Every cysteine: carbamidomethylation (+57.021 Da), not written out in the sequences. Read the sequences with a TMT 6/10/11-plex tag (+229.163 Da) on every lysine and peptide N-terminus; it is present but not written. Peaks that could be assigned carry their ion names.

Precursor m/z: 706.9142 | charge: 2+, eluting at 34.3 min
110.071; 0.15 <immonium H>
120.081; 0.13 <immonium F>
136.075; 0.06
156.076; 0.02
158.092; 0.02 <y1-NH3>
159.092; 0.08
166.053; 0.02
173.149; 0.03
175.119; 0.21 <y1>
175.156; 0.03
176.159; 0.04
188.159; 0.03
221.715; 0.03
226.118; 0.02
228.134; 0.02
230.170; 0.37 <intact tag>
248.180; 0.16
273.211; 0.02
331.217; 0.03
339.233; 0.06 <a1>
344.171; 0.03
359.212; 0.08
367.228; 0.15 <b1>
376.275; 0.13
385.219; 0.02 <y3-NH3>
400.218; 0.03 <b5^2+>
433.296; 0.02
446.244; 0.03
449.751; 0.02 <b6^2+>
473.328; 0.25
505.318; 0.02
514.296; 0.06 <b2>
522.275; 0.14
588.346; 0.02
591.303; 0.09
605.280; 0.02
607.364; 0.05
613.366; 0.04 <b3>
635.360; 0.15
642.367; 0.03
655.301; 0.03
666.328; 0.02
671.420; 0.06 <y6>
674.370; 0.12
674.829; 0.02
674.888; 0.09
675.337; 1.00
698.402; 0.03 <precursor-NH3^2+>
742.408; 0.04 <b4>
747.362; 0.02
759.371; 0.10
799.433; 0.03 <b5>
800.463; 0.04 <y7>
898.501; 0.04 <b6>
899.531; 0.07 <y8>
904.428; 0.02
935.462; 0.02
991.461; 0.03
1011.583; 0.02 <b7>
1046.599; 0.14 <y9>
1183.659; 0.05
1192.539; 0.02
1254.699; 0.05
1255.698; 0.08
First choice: HFVEGVINLR [near certain, 99%]
Modified residues: only the fixed ones
Calculated mass: 1411.8139 Da
Share of listed intensity explained: 34%
Backbone bonds with an ion: 8 of 9
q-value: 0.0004
Organism: Oceanidesulfovibrio marinus

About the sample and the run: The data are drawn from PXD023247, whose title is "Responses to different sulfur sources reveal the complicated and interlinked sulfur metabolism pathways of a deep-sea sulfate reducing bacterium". Sample: Oceanidesulfovibrio marinus. Recorded for this sample: run type: fraction series; strain: CS1; material: cells. The digesting enzyme was trypsin. The peptide ions were fragmented by HCD; the mass spectrometer was Q Exactive Plus.